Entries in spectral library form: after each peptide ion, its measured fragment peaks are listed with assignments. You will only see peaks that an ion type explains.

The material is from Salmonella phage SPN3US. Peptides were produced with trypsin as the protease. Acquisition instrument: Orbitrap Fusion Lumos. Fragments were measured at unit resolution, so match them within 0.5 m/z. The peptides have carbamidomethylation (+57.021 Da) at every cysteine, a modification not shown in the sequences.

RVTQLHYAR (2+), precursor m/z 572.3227
110.2 / 289 immonium H
129.2 / 241 a1
136.2 / 528 immonium Y
157.2 / 291 y1-18
175.2 / 999 y1
368.4 / 419 b6(2+)
735.4 / 218 b6
888.4 / 203 y7
969.5 / 363 b8
987.5 / 329 y8
Confidence: 99%

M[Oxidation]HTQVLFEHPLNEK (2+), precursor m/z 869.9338
110.1 / 139 immonium H
129.1 / 202 y1-18
257.1 / 110 a2
267.1 / 103 b2-18
276.2 / 91 y2
285.1 / 704 b2
373.1 / 119 y3-17
386.1 / 196 b3
390.3 / 245 y3
503.2 / 92 y4
514.1 / 160 b4
583.2 / 91 y5-17
600.3 / 999 y5
601.2 / 91 y5 iso1
613.3 / 160 b5 or y10(2+)
726.3 / 136 b6
737.3 / 207 y6
796.6 / 137 y13(2+)
860.9 / 174 p-18(2+)
866.3 / 102 y7
1002.4 / 125 b8
1013.4 / 170 y8
1126.5 / 131 y9
1139.3 / 99 b9
Confidence: 99%